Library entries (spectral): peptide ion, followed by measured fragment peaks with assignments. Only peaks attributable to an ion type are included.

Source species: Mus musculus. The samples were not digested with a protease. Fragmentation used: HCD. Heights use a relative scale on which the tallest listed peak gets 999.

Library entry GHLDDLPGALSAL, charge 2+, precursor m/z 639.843
<pre>
110.072	415 immonium H
132.102	477 y1
185.129	86 y2-H2O
195.088	238 b2
203.140	487 y2
226.119	259 internal PGA
272.161	87 y3-H2O
290.172	189 y3
339.203	97 internal LPGA
403.197	317 b8++
426.236	77 internal PGALS
438.716	457 b9++
529.769	149 b11-H2O++
538.227	215 b5
538.774	98 b11++
623.317	154 a6
628.368	180 y7
633.302	91 b6-H2O
651.312	999 b6
805.386	472 b8
876.424	968 b9
989.506	220 b10
1058.529	234 b11-H2O
1076.541	116 b11
</pre>
Probability correct: 99%

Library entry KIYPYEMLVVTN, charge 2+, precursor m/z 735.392
<pre>
102.056	311 immonium E
104.054	169 immonium M
133.061	466 y1
136.076	999 immonium Y
216.099	116 y2-H2O
217.083	290 y2-NH3
234.109	657 y2
333.178	59 y3
390.167	71 internal PYE
405.251	61 b3
521.209	65 internal PYEM
634.293	96 internal PYEML
733.361	94 internal PYEMLV
794.410	74 b6
925.450	131 b7
1038.536	157 b8
1137.606	225 b9
1236.676	105 b10
</pre>
Probability correct: 99%